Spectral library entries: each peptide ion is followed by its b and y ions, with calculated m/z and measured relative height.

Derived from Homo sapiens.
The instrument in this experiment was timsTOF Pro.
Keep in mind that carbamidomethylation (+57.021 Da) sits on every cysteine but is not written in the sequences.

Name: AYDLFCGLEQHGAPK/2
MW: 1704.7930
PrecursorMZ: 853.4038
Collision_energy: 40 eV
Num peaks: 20
244.1656 27 y2
315.2027 25 y3
350.1347 100 b3
372.2242 38 y4
463.2187 13 b4
509.2831 55 y5
610.2872 14 b5
637.3416 22 y6
766.3842 19 y7
770.3178 24 b6
827.3392 27 b7
879.4683 15 y8
936.4897 61 y9
940.4233 35 b8
1096.5204 13 y10
1243.5889 13 y11
1356.6729 17 y12
1391.6049 27 b12
1462.6420 22 b13
1471.6998 18 y13

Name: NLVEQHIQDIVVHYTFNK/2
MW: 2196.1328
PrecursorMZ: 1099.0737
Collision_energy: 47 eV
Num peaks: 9
327.2027 100 b3
509.2718 88 y4
672.3351 44 y5
721.3628 60 b6
809.3940 98 y6
834.4468 59 b7
962.5054 76 b8
1007.5309 49 y8
1289.6848 77 b11

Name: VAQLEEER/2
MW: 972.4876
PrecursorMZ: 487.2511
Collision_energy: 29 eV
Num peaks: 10
299.1714 9 b3
304.1616 21 y2
412.2554 5 b4
433.2041 24 y3
541.2980 5 b5
562.2467 57 y4
675.3308 100 y5
799.3832 2 b7
803.3893 71 y6
874.4265 51 y7

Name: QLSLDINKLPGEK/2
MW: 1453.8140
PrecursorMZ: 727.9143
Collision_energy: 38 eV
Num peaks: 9
242.1499 94 b2
329.1819 100 b3
430.2296 47 y4
442.2660 54 b4
557.2930 79 b5
670.3770 71 b6
1013.5626 84 y9
1126.6466 36 y10
1213.6787 69 y11

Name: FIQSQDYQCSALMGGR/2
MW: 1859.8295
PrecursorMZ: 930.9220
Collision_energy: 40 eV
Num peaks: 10
232.1404 42 y2
261.1598 100 b2
420.2024 51 y4
476.2504 79 b4
533.2864 49 y5
604.3090 53 b5
691.3556 39 y7
851.3862 63 y8
1010.4578 64 b8
1385.5936 35 y12

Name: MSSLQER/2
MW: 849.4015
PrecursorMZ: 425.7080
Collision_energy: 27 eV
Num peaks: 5
419.1959 51 b4
432.2201 47 y3
545.3042 58 y4
632.3362 19 y5
719.3682 100 y6

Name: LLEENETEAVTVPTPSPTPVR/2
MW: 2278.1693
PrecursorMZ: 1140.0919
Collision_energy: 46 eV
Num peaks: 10
569.3406 53 y5
656.3726 22 y6
728.3461 90 b6
753.4254 70 y7
829.3938 32 b7
951.5258 100 y9
1128.5419 14 b10
1151.6418 43 y11
1321.7474 63 y13
1328.6580 54 b12

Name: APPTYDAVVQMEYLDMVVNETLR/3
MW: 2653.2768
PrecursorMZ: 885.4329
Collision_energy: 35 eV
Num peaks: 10
632.3362 75 y5
716.3250 93 b7
731.4046 60 y6
815.3934 100 b8
830.4730 75 y7
914.4618 26 b9
961.5135 49 y8
1042.5204 39 b10
1076.5405 89 y9
1302.6035 50 b12